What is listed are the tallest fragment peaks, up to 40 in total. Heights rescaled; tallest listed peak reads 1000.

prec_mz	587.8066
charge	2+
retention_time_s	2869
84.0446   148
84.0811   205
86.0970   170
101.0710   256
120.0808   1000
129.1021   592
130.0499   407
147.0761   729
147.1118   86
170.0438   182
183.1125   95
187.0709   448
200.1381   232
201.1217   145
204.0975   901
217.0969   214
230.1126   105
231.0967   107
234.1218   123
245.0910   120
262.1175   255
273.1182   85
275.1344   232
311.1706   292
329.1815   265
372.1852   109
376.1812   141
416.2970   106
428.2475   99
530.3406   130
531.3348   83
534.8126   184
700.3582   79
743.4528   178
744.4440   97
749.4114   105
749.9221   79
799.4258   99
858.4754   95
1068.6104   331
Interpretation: VTQVTGNVTAGQ [almost certain, 99%]
Chemical formula: C48H83N15O19
Theoretical neutral mass: 1173.5990 Da
Backbone bonds with an ion: 8 of 11
Precursor neutral mass: 1173.599 Da
Residues the ladder does not order: V1-T2, T5-N7
Identified fragments: 147.0761 = y1+, 204.0975 = y2+, 275.1344 = y3+, 376.1812 = y4+, 201.1217 = b2+, 329.1815 = b3+, 428.2475 = b4+, 700.3582 = b7+, 799.4258 = b8+, 130.0499 = y1-NH3+, 187.0709 = y2-NH3+, 183.1125 = b2-H2O+, 311.1706 = b3-H2O+, 230.1126 = int TQ, 273.1182 = int TGN, 372.1852 = int VTGN, 84.0446 = imm(Q-NH3), 101.0710 = imm(Q)

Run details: Taxon: Bacillus atrophaeus ATCC 9372. Sample details: strain: ATCC 9372; material: spores; extract: SDS-PAGE single band, trypsin digest. Proteolysis was carried out with trypsin. Which instrument? Q Exactive HF.